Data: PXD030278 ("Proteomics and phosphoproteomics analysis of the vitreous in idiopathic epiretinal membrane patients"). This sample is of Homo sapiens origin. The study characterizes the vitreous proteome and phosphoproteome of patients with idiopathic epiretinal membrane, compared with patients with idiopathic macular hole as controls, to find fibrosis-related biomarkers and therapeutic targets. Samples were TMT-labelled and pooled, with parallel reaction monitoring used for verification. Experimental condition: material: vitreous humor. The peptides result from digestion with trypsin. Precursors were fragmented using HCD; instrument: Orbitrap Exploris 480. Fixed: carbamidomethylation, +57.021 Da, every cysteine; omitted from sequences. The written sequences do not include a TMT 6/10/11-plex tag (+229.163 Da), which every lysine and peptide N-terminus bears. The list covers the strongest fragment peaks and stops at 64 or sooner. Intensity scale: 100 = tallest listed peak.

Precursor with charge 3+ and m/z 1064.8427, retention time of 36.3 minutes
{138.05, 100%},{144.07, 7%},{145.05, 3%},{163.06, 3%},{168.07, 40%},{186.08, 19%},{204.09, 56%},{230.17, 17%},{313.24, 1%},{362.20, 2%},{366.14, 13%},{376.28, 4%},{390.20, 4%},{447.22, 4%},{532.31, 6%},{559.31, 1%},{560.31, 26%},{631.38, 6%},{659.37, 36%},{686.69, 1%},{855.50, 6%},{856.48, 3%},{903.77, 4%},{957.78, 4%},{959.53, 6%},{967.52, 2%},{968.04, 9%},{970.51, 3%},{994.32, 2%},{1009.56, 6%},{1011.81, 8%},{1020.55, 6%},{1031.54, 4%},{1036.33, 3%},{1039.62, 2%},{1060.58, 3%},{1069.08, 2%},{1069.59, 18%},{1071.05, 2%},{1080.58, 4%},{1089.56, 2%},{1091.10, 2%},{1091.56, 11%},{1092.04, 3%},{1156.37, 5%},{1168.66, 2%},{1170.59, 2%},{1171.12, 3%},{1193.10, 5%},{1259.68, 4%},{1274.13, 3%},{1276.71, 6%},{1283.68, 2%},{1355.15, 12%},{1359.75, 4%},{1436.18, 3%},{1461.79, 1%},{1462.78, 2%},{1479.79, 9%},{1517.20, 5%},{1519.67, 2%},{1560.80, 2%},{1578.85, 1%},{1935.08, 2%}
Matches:
* CGLVPVLAENYN(HexNAc3Hex4)K (prob. 90%)
Modified residues: an N-glycan of composition HexNAc3Hex4 on N12
Chemical formula: C129[13C]8H224N22[15N]2O59S
Theoretical neutral mass: 3191.5195 Da
Bonds covered: 8 of 12
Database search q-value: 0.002
Source protein: Serotransferrin (TF, P02787)
Protein positions: 421-433
Species: Homo sapiens
Precursor neutral mass: 3191.506 Da
Residues the ladder does not order: P5-V6, L7-A8, N10-N12
Assignments:
138.05	ox HexNAc fragment
204.09	ox HexNAc
168.07	ox HexNAc-2H2O
659.37	b4
560.31	b3
186.08	ox HexNAc-H2O
1069.59	Y1++
230.17	intact tag
366.14	ox HexHexNAc
968.04	Y0++
144.07	ox HexNAc fragment
1276.71	y9
532.31	a3
631.38	a4
855.50	b6
390.20	b1
376.28	y1
1259.68	y9-NH3
447.22	b2
1171.12	Y2++
1039.62	b8
1168.66	b9
362.20	a1
1935.08	Y0